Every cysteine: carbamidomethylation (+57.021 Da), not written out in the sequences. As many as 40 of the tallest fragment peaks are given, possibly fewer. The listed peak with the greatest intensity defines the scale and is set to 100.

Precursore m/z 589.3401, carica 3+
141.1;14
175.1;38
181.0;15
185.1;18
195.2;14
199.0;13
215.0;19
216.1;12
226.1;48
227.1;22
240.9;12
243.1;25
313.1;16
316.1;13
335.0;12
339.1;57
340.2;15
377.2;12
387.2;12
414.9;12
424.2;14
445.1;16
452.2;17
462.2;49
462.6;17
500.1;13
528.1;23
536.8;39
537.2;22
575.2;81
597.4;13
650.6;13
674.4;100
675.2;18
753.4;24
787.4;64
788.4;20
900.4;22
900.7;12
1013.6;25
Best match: IEEGVPQLLIVLTADR (99%)
PTMs: none
Formula: C79H136N20O25
Mass error: -0.0 ppm
Share of listed intensity explained: 54%
Neutral mass: 1764.998 Da
Residues whose order the peaks leave open: I1-E2, E3-V5, P6-Q7, T13-D15
Ions assigned: 175.1 is y1, 462.2 is y4, 575.2 is y5, 674.4 is y6, 787.4 is y7, 900.4 is y8, 1013.6 is y9, 243.1 is b2, 528.1 is b5, 753.4 is b7, 377.2 is b7(2+), 445.1 is y4-NH3, 215.0 is a2 or b4(2+), 675.2 is y6 isotope, 788.4 is y7 isotope

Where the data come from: The peptides come from proteins digested with trypsin. Precursor fragmentation: HCD. MS2 resolution: low (0.5 m/z tolerance).